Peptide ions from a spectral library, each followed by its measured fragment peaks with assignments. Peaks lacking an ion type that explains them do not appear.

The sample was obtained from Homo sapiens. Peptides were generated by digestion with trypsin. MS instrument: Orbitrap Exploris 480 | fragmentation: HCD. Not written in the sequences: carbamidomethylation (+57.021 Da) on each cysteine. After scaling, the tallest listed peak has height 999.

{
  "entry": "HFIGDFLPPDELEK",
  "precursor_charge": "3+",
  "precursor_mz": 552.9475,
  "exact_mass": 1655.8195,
  "MZ": [120.08, 129.10, 147.11, 257.14, 285.13, 342.13, 398.22, 414.21, 570.27, 681.30, 689.34, 699.32, 717.34, 730.36, 827.41, 830.42],
  "y": [687, 176, 172, 130, 306, 161, 122, 606, 476, 163, 269, 173, 637, 652, 999, 119],
  "ion": ["Imm-F", "y(1)-H2O", "y(1)", "a(2)", "b(2)", "int(PDE)", "b(3)", "y(7)^2+", "b(5)", "int(PPDELE)", "a(6)", "b(6)-H2O", "b(6)", "y(6)", "y(7)", "b(7)"]
}
Confidence in the match: 99%